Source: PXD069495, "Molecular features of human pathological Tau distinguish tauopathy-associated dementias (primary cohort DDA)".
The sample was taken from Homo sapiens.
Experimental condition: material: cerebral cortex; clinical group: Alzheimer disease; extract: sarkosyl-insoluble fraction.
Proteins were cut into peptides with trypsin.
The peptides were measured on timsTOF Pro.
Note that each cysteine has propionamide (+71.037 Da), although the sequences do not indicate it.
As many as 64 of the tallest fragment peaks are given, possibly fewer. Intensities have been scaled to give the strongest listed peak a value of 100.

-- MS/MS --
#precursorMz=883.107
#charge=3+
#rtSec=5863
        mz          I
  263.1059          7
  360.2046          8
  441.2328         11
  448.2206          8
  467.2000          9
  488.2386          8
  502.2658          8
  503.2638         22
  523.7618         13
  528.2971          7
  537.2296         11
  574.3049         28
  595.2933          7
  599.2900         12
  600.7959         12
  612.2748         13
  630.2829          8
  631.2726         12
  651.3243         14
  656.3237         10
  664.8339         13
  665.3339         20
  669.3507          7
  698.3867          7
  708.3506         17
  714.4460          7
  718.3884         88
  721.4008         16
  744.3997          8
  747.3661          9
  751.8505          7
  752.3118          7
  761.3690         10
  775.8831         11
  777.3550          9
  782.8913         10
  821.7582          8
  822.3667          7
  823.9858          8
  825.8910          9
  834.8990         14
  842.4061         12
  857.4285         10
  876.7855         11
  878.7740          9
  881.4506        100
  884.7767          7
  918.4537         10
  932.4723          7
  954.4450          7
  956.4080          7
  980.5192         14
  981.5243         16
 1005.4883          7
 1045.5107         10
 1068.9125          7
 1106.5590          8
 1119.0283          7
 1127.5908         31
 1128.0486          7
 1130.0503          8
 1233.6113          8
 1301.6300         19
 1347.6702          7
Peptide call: FAGNLASGGAAGATSLCFVYPLDFAR (confidence 0.90)
Bonds covered: 8 of 25; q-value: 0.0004; Order not shown by the fragments: F1-L5, S7-A13, T14-L16, P21-R26
Peak identities: 263.1059 is internal DF, 441.2328 is y7²⁺, 503.2638 is b5, 574.3049 is b6, 651.3243 is y10²⁺, 718.3884 is y6, 857.4285 is y15-NH3²⁺, 881.4506 is y7, 980.5192 is y8, 981.5243 is y8 isotope, 1045.5107 is b13, 1127.5908 is y9, 1301.6300 is y10